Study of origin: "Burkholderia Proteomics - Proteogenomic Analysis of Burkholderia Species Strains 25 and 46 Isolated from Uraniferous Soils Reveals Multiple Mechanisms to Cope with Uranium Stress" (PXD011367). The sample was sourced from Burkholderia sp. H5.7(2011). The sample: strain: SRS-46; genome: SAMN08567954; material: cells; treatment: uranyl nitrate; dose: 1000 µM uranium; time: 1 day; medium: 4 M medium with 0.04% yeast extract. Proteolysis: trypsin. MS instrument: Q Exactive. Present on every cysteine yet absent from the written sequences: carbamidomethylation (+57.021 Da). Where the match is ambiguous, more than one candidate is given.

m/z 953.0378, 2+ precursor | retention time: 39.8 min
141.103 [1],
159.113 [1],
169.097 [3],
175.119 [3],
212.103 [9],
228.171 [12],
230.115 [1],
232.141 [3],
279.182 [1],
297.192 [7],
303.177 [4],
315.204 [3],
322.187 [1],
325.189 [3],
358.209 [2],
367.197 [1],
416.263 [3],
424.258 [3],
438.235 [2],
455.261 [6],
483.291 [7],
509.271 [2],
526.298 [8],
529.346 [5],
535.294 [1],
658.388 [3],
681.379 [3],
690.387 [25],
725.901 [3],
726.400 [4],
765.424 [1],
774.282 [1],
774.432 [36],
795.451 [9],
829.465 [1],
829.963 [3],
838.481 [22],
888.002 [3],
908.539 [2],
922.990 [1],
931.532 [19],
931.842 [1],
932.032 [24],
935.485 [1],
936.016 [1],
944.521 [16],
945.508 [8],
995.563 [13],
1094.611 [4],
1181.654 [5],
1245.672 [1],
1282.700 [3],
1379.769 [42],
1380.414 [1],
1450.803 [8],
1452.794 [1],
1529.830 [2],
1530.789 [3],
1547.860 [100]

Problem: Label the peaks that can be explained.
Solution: 175.119 = y1, 232.141 = y2, 303.177 = y3, 416.263 = y4, 529.346 = y5, 1181.654 = y11, 1282.700 = y12, 1379.769 = y13, 690.387 = y13^2, 1450.803 = y14, 725.901 = y14^2, 1547.860 = y15, 774.432 = y15^2, 838.481 = y16^2, 888.002 = y17^2, 230.115 = b2, 358.209 = b3, 455.261 = b4, 526.298 = b5, 681.379 = y13-18^2, 1529.830 = y15-18, 765.424 = y15-18^2, 829.465 = y16-18^2, 829.963 = y16-17^2, 212.103 = b2-18, 438.235 = b4-17, 509.271 = b5-17, 944.521 = precursor-17^2, 141.103 = internal PA-28, 169.097 = internal PA, 228.171 = internal VK, 297.192 = internal KPA, 367.197 = internal PAPT, 726.400 = y14^2+i

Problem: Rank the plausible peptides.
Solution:
1) [+43.0058]-SVKPAPTTVSIHDLIAGR [90%]

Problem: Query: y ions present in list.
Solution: y1, y2, y3, y4, y5, y11, y12, y13, y14, y15, y16 and y17.

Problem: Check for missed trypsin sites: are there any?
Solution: None.

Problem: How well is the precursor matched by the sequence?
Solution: The deviation from the calculated m/z of 953.0313 is +6.9 ppm.